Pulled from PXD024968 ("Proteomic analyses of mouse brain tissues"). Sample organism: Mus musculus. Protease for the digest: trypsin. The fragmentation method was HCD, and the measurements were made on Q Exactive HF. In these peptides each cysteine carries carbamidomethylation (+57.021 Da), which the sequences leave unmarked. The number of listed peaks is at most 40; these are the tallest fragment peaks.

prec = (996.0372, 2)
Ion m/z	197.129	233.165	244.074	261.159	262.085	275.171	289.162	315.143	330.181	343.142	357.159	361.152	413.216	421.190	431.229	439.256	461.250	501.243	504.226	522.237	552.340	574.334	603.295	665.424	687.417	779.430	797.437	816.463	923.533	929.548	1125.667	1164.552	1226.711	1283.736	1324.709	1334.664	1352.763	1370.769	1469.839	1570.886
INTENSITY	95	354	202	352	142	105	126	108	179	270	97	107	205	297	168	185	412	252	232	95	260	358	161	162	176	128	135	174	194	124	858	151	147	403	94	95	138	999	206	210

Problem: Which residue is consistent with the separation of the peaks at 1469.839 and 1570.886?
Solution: Gap: 101.047 | Match: threonine (T) | Residue mass: 101.048

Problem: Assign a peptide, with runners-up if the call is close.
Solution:
1. FLCTVSGTPVIEIIWQK, confident, 99%

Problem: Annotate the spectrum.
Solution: 197.129 int. PV | 233.165 a2 | 244.074 int. CT-H2O | 261.159 b2 | 262.085 int. CT | 275.171 y2 | 315.143 int. WQ | 343.142 int. CTV-H2O | 361.152 int. CTV | 421.190 b3 | 439.256 int. PVIE | 461.250 y3 | 504.226 b4-H2O | 522.237 b4 | 552.340 int. PVIEI | 574.334 y4 | 603.295 b5-H2O | 665.424 int. PVIEII | 687.417 y5 | 816.463 y6 | 929.548 y7 | 1125.667 y9 | 1226.711 y10 | 1283.736 y11 | 1352.763 y12-H2O | 1370.769 y12 | 1469.839 y13 | 1570.886 y14